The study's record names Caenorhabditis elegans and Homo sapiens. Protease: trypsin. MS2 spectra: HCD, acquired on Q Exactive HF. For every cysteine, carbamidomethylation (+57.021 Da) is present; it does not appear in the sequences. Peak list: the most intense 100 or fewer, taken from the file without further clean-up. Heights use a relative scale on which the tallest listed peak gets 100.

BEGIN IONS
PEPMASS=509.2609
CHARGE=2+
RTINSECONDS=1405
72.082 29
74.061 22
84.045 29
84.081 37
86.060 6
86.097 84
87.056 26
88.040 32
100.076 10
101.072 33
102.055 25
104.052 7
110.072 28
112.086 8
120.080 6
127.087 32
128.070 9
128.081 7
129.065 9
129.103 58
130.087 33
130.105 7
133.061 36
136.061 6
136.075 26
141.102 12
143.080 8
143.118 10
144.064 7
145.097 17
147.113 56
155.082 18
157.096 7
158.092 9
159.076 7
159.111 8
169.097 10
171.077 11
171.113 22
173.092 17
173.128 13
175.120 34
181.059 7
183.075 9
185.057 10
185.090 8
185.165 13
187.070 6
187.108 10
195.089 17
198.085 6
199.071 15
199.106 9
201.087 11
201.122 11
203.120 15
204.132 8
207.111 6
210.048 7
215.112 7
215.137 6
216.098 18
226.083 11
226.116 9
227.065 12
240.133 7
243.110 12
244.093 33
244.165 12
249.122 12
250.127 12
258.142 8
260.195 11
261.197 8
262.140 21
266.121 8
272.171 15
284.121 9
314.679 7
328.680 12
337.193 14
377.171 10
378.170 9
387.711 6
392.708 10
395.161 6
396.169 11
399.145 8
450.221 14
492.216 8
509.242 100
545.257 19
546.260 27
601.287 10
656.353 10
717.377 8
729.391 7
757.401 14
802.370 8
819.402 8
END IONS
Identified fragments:
| m/z | ion |
|---|---|
| 133.061 | y1 |
| 656.353 | y6 |
| 328.680 | y6++ |
| 819.402 | y7 |
| 199.106 | b2 |
| 757.401 | b7 |
| 243.110 | y2-H2O |
| 244.093 | y2-NH3 |
| 802.370 | y7-NH3 |
| 450.221 | y8-NH3++ |
| 74.061 | a1 |
| 171.113 | a2 |
| 84.045 | imm Q-NH3 |
| 87.056 | imm N |
| 101.072 | imm Q |
| 112.086 | imm R-NH3 |
| 136.075 | imm Y |
Interpretation: TPYRAPAQN
Posterior probability: 0.30